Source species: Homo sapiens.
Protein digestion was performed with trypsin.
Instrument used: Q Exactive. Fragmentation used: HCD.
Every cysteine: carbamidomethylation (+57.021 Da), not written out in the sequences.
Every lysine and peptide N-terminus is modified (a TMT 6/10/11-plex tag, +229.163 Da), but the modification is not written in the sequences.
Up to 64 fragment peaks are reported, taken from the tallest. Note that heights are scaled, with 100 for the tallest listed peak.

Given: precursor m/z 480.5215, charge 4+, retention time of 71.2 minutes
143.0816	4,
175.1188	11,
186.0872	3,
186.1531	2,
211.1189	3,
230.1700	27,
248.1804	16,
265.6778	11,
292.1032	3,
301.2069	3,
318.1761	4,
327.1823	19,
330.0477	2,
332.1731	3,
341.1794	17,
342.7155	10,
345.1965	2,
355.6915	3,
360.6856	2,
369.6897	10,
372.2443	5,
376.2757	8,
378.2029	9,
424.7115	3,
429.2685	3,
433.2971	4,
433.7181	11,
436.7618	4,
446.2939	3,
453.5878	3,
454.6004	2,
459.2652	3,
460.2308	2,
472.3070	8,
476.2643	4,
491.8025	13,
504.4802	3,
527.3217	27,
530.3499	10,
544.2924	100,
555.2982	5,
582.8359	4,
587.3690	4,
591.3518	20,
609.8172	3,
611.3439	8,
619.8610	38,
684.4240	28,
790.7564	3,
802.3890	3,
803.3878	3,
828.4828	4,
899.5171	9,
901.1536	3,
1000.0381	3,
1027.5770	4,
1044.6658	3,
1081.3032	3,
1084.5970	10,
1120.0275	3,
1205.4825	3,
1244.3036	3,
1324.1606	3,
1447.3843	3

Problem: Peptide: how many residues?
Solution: 16 residues long.

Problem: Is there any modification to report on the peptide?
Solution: No reportable modification.

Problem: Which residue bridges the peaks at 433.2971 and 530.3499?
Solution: The gap is 97.0528, which matches proline (P), residue mass 97.0528.

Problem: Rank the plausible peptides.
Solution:
- AAGDHGQAAARPGPGK [99%]

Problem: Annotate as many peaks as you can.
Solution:
y1	376.2757
y2	433.2971
y3	530.3499
y3 2+	265.6778
y4	587.3690
y5	684.4240
y5 2+	342.7155
y8 2+	491.8025
y9 2+	527.3217
y10 2+	591.3518
y11 2+	619.8610
y12 3+	459.2652
b1	301.2069
b2	372.2443
b3	429.2685
b4	544.2924
b5 2+	341.1794
b6 2+	369.6897
b7 2+	433.7181
y10-NH3 2+	582.8359
y11-NH3 2+	611.3439
b5-H2O 2+	332.1731
b6-H2O 2+	360.6856
b7-H2O 2+	424.7115
b8-H2O 2+	460.2308
b11-NH3 2+	609.8172
precursor-NH3 4+	476.2643
int. AA	143.0816
int. GQ	186.0872
tag ion	230.1700

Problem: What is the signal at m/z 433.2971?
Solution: The ion observed at m/z 433.2971 is y2. It represents the last 2 residues (GK), charge 1+.

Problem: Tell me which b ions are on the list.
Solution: b1, b2, b3, b4, b5, b6 and b7.

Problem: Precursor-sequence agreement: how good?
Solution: Error in ppm: +1.6 (calculated m/z 480.5207).

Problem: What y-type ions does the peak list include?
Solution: y1, y2, y3, y4, y5, y8, y9, y10, y11 and y12.